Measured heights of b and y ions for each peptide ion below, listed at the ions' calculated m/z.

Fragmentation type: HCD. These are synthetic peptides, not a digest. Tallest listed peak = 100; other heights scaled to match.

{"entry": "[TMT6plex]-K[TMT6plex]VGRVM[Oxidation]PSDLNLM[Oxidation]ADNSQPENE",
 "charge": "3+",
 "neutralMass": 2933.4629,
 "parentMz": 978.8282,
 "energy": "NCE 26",
 "mz_array": [262.103,488.199,573.365,616.257,703.289,722.921,836.484,893.026,966.544,1002.063,1003.396,1059.576,1116.598,1160.114,1224.143,1337.191],
 "intensity_array": [14,100,4,4,2,11,5,9,13,8,2,13,6,7,78,4],
 "ann": ["y2","y4","b6++","y5","y6","b9++","b11++","b12++","b13++","b14++","y9","b15++","b16++","b17++","b18++","b20++"]}

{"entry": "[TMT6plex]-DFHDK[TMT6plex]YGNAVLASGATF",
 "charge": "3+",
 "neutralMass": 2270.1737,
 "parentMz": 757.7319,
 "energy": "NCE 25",
 "mz_array": [166.086,267.134,345.197,482.225,553.262,666.346,718.372,753.891,803.425,859.967,895.486,939.002,967.512,1003.031,1053.555],
 "intensity_array": [39,100,9,8,7,13,9,60,88,72,100,26,53,80,11],
 "ann": ["y1","y2","b1","y5","y6","y7","b8++","b9++","b10++","b11++","b12++","b13++","b14++","b15++","b16++"]}

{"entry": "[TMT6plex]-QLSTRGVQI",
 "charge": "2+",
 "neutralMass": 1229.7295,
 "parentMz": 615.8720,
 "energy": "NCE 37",
 "mz_array": [132.102,260.160,358.229,408.250,436.761,437.261,471.313,486.295,550.325,558.345,572.352,659.393,673.399,760.431,873.515],
 "intensity_array": [17,25,92,38,29,12,42,25,100,50,17,17,25,58,88],
 "ann": ["y1","y2","b1","b5++","b6++","y8++","b2","b7++","b8++","b3","y5","b4","y6","y7","y8"]}

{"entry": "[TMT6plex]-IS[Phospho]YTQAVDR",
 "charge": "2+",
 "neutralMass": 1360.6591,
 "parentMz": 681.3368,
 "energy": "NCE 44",
 "mz_array": [175.119,290.146,343.254,389.214,460.251,588.310,689.358,852.421],
 "intensity_array": [100,8,18,5,6,3,3,4],
 "ann": ["y1","y2","b1","y3","y4","y5","y6","y7"]}

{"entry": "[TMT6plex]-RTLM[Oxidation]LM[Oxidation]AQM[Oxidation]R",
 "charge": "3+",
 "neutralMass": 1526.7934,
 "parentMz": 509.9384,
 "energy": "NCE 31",
 "mz_array": [175.119,193.639,244.163,261.129,300.705,322.154,334.646,374.223,386.271,391.188,430.765,450.213,504.283,521.250,603.830,668.285,677.348,781.370,1078.595],
 "intensity_array": [91,9,28,7,10,7,6,34,7,10,26,10,100,57,63,26,20,19,3],
 "ann": ["y1","b1++","b2++","y4++","b3++","y2","y5++","b4++","b1","y6++","b5++","y3","b6++","y4","b8++","y5","b9++","y6","b7"]}

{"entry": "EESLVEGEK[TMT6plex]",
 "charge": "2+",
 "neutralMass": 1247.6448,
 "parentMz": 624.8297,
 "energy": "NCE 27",
 "mz_array": [259.092,346.124,376.276,395.729,452.271,459.209,495.787,505.318,558.277,560.308,562.340,687.320,691.382,790.451,903.535,990.567],
 "intensity_array": [9,12,20,4,1,15,4,13,11,2,68,4,100,38,4,6],
 "ann": ["b2","b3","y1","y5++","y6++","b4","y7++","y2","b5","y8++","y3","b6","y4","y5","y6","y7"]}

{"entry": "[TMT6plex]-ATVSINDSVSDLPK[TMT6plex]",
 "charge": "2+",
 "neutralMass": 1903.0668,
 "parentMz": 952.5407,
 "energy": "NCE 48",
 "mz_array": [301.207,376.276,402.255,473.328,501.323,586.413,588.355,701.440,788.472,815.482,930.509,1017.541,1318.669],
 "intensity_array": [77,41,92,100,42,9,49,7,1,3,9,3,2],
 "ann": ["b1","y1","b2","y2","b3","y3","b4","y4","y5","b6","b7","b8","b11"]}

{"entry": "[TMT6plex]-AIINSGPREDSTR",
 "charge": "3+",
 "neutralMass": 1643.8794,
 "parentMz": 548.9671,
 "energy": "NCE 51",
 "mz_array": [175.119,276.167,301.207,363.199,414.291,430.715,459.225,478.226,502.741,527.375,607.268,616.305,641.418,641.851,728.450,785.472],
 "intensity_array": [61,7,82,52,100,1,2,13,1,30,11,1,12,5,3,3],
 "ann": ["y1","y2","b1","y3","b2","y7++","y8++","y4","y9++","b3","y5","y11++","b4","b10++","b5","b6"]}

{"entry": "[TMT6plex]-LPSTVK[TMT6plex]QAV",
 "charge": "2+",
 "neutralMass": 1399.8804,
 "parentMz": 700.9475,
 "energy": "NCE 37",
 "mz_array": [343.254,440.307,527.339,529.824,542.860,606.889,628.387,642.408,674.440,727.455,773.508,874.556,961.588,1058.641],
 "intensity_array": [100,2,3,6,9,14,10,10,17,6,6,4,6,74],
 "ann": ["b1","b2","b3","y8++","b6++","b7++","b4","b8++","y4","b5","y5","y6","y7","y8"]}

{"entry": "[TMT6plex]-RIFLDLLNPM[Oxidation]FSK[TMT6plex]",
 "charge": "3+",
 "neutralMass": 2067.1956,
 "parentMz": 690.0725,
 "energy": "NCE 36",
 "mz_array": [193.639,323.716,376.276,379.209,380.258,386.271,427.736,437.771,463.308,484.757,494.313,550.855,607.877,610.376,646.424,656.403,729.921,757.412,759.508,854.464,874.535,968.507,987.619,1100.703,1194.675,1214.746],
 "intensity_array": [1,1,20,5,2,3,58,100,42,2,36,32,63,75,1,8,4,12,2,23,43,4,27,19,1,57],
 "ann": ["b1++","b3++","y1","y4++","b4++","b1","y5++","b5++","y2","y6++","b6++","b7++","b8++","y3","b3","b9++","b10++","y4","b4","y5","b5","y6","b6","b7","y8","b8"]}

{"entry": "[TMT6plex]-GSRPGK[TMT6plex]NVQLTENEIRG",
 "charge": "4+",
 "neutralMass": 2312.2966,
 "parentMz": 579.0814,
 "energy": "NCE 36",
 "mz_array": [345.224,461.614,499.309,532.991,576.005,588.310,614.020,657.034,717.353,818.400,931.484],
 "intensity_array": [71,29,14,14,29,29,29,100,14,29,14],
 "ann": ["y3","b9+++","b10+++","b11+++","b12+++","y5","b13+++","b14+++","y6","y7","y8"]}

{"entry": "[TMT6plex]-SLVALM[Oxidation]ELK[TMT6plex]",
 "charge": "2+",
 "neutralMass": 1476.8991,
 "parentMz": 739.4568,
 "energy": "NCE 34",
 "mz_array": [317.202,376.276,383.223,430.286,489.360,529.355,600.392,618.402,713.476,765.438,860.511,878.522,949.559,989.554,1048.627,1102.638,1161.711],
 "intensity_array": [62,71,1,91,50,100,88,31,55,14,6,9,15,8,6,4,2],
 "ann": ["b1","y1","y4++","b2","y2","b3","b4","y3","b5","y4","b6","y5","y6","b7","y7","b8","y8"]}

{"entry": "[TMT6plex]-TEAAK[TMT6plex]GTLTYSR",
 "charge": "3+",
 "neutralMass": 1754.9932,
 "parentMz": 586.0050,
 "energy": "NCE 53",
 "mz_array": [175.119,262.151,331.218,425.214,460.260,480.300,508.811,526.262,531.298,559.335,602.335,639.346,740.394,797.415],
 "intensity_array": [100,17,37,14,73,13,19,12,57,16,28,6,2,9],
 "ann": ["y1","y2","b1","y3","b2","b5++","b6++","y4","b3","b7++","b4","y5","y6","y7"]}

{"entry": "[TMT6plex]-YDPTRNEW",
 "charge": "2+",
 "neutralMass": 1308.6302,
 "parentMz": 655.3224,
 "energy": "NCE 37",
 "mz_array": [205.097,393.234,431.735,488.756,508.260,553.277,604.284,605.313,706.361,802.384,917.411],
 "intensity_array": [3,10,4,2,100,6,2,4,8,94,3],
 "ann": ["y1","b1","b5++","b6++","b2","b7++","y4","b3","b4","y6","y7"]}